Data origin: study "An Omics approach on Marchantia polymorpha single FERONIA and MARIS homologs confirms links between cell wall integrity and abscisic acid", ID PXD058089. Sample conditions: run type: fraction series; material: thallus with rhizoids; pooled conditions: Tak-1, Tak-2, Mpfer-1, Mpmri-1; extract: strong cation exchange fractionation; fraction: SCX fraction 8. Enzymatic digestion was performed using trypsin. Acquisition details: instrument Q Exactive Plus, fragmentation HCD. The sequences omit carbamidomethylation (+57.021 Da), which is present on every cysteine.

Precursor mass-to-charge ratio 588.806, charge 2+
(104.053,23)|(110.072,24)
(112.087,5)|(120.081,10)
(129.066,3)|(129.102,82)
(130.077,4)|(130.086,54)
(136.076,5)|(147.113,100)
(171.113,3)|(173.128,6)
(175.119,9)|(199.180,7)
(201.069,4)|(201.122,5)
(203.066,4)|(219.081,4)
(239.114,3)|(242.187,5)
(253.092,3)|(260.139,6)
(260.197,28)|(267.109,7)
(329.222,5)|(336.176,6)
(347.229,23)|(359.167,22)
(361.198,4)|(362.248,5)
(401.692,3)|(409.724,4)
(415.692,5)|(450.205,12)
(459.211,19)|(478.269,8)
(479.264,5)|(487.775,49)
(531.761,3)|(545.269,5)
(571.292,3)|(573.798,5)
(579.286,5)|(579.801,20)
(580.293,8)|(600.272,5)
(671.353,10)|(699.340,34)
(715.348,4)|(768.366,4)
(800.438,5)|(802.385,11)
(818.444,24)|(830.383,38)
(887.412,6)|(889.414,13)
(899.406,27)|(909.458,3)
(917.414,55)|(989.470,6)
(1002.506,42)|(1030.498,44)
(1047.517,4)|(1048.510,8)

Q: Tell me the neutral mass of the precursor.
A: Neutral mass: 1175.597 Da; formula: (m/z − 1.00728) × 2.

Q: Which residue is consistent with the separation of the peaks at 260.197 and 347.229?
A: Peak-to-peak difference 87.032; matches serine (S), residue mass 87.032.

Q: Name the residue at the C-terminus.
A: It is lysine (K).

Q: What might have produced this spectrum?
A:
1. SDRPGSVMSLK (prob. 99%)

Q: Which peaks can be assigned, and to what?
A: M immonium (104.05), R-NH3 immonium (112.09), y1-H2O+ (129.10), y1-NH3+ (130.09), y1+ (147.11), internal SL-CO (173.13), internal MS-H2O (201.07), internal SL (201.12), b2+ (203.07), internal MS (219.08), y2-H2O+ (242.19), y2+ (260.20), y3+ (347.23), b3+ (359.17), y7++ (361.20), y8++ (409.72), b8++ (415.69), b9-H2O++ (450.21), b9++ (459.21), y4+ (478.27), y9-NH3++ (479.26), y9++ (487.78), parent-H2O++ (579.80), parent-NH3++ (580.29), b6+ (600.27), b7+ (699.34), y8-H2O+ (800.44), a8+ (802.39), y8+ (818.44), b8+ (830.38), a9+ (889.41), b9-H2O+ (899.41), b9+ (917.41), a10+ (1002.51), b10+ (1030.50)

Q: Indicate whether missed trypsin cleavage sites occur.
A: No missed cleavages.

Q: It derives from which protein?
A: DUF4005 domain-containing protein (AXG93_1062s1190, A0A176W4N4), residues 672 to 682; the same sequence is also encoded elsewhere (other genes: 1).

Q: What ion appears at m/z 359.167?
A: The identity of the m/z 359.167 peak is b3+: the first 3 residues (SDR), charge 1+.